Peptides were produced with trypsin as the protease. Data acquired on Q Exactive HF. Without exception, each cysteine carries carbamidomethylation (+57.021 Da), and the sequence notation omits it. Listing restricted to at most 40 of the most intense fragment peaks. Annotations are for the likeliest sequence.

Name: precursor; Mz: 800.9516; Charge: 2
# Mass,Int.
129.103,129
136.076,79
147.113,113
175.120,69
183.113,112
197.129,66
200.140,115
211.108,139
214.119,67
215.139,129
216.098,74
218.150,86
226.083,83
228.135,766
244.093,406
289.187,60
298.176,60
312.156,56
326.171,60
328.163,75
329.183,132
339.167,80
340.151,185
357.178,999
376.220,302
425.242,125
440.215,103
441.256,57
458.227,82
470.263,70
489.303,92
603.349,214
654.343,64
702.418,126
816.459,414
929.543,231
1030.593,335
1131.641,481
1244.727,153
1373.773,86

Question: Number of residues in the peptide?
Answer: The peptide is 15 residues long.

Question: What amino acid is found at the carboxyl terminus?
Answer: Lysine (K)

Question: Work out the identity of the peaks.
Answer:
* 147.113 = y1
* 218.150 = y2
* 376.220 = y4
* 489.303 = y5
* 603.349 = y6
* 702.418 = y7
* 816.459 = y8
* 929.543 = y9
* 1030.593 = y10
* 1131.641 = y11
* 1244.727 = y12
* 1373.773 = y13
* 228.135 = b2
* 357.178 = b3
* 470.263 = b4
* 129.103 = y1-H2O
* 211.108 = b2-NH3
* 339.167 = b3-H2O
* 340.151 = b3-NH3
* 654.343 = b6-H2O
* 200.140 = a2
* 329.183 = a3
* 197.129 = int(LT-H2O)
* 214.119 = int(NV)
* 215.139 = int(LT)
* 216.098 = int(NE-CO)
* 226.083 = int(NE-H2O)
* 244.093 = int(NE)
* 328.163 = int(NVN)
* 458.227 = int(NELT)

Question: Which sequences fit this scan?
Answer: INELTTINVNLASAK
Confidence: firm

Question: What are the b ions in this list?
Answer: b2, b3 and b4.

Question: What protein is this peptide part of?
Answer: Myosin tail domain-containing protein (GEV33_012127, A0A8J6L999, Tenebrio molitor), residues 952 to 966.

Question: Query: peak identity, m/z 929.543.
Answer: At m/z 929.543 the ion is y9, which denotes the last 9 residues (INVNLASAK), charge 1+.